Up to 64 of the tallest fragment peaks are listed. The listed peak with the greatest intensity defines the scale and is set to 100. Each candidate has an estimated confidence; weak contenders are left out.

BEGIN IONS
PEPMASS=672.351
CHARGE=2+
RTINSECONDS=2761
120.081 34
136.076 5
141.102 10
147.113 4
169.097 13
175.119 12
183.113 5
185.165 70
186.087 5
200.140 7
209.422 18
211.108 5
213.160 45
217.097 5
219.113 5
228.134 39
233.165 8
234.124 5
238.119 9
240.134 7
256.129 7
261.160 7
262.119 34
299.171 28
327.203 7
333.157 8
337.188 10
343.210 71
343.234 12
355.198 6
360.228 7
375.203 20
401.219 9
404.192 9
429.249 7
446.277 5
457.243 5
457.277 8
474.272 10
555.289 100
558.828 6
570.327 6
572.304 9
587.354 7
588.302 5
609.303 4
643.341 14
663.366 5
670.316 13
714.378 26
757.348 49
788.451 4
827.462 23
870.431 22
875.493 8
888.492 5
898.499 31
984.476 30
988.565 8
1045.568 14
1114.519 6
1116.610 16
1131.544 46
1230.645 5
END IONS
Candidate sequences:
- VIFNLSDPDPAR (prob. 0.99)
Intensity explained: 65%; Bonds covered: 8 of 11; Protein: Extracellular solute-binding protein (slr1740, P73732); Protein's organism: Synechocystis sp.; Precursor neutral mass: 1342.687 Da; Order not shown by the fragments: V1-I2, P8-D9, P10-A11
Peak assignments:
| m/z | ion |
|---|---|
| 175.119 | y1 +R |
| 343.210 | y3 +PA |
| 555.289 | y5 +PD |
| 670.316 | y6 +D |
| 757.348 | y7 +S |
| 870.431 | y8 +L |
| 984.476 | y9 +N |
| 1131.544 | y10 +F |
| 213.160 | b2 +VI |
| 360.228 | b3 +F |
| 474.272 | b4 +N |
| 587.354 | b5 +L |
| 1114.519 | y10-17 |
| 457.243 | b4-17 |
| 570.327 | b5-17 |
| 185.165 | a2 |
| 446.277 | a4 |
| 141.102 | PA-28 internal |
| 169.097 | PA internal |
| 200.140 | NL-28 internal |
| 228.134 | NL internal |
| 233.165 | IF-28 internal |
| 234.124 | FN-28 internal |
| 261.160 | IF internal |
| 262.119 | FN internal |
| 375.203 | IFN internal |
| 120.081 | F immonium |

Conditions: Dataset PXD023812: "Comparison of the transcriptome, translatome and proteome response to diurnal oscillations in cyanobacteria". organism=Synechocystis sp. PCC 6803 substr. GT-I. Experimental condition: strain: PCC 6803 substrain GT-I; material: cells; medium: BG-11; setting: turbidostat photobioreactor, artificial day-night light regime, 7% CO2. Cleaved with trypsin. Instrument: Q Exactive HF, HCD.